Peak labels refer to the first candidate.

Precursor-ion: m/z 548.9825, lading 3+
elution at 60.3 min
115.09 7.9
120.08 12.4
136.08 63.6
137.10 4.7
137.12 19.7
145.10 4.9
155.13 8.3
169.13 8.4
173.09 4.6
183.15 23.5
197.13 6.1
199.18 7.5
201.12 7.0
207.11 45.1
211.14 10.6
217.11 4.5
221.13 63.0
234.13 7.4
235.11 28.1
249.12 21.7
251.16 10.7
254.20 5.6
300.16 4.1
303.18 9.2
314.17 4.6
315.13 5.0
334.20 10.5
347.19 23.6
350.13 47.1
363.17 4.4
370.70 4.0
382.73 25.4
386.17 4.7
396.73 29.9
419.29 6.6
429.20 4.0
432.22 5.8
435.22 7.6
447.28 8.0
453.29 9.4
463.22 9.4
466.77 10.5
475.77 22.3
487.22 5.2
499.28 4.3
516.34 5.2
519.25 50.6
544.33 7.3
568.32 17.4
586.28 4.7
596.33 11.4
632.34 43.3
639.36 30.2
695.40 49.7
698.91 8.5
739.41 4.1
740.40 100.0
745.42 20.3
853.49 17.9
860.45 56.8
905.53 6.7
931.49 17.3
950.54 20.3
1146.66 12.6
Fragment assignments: 740.40: y7 | 221.13: a2 | 695.40: b6 | 639.36: y6 | 396.73: b7^2+ | 183.15: int(PI-28) | 475.77: y9^2+ | 249.12: b2 | 950.54: y9 | 137.12: y1-18 | 853.49: y8 | 568.32: y5 | 1146.66: y11 | 120.08: immonium F | 596.33: b5 | 251.16: int(NK[+8.0142]) | 211.14: int(PI) | 466.77: y9-18^2+ | 453.29: y4 | 698.91: y13^2+ | 169.13: int(PV-28) | 155.13: y1 | 447.28: int(NK[+8.0142]PV) | 905.53: b8 | 197.13: int(PV) | 254.20: y2 | 315.13: int(ADQ) | 145.10: int(TA-28) | 386.17: int(ADQA) | 173.09: int(TA) | 363.17: b3 | 499.28: b4 | 370.70: y7^2+
Sequence: TFNK[+8.0142]PVPITADQAVK[+8.0142]
Match confidence: confident
Modifications: a heavy SILAC label on K4 and a heavy SILAC label on K15
Chemical formula: C62[13C]12H121N15[15N]4O22
Precursor error: +2.4 ppm
Intensity explained: 51%
Cleavages seen: 12 of 14
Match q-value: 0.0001
Protein: Dolichyl-diphosphooligosaccharide--protein glycosyltransferase subunit 2 (OstDelta, Q7K110)
Location: 224-238
Taxon: Drosophila melanogaster
Measured neutral mass: 1643.926 Da

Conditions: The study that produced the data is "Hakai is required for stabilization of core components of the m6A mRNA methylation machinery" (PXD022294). Derived from Drosophila melanogaster. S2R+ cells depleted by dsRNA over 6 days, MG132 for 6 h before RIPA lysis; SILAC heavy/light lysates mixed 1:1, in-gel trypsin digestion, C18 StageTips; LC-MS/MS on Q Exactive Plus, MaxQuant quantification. Experimental condition: strain: S2R+; material: cells; silac mix: Hakai knockdown (heavy) vs lacZ control knockdown (light), forward. The peptides come from proteins digested with trypsin. Fragmentation: HCD; instrument: Q Exactive Plus.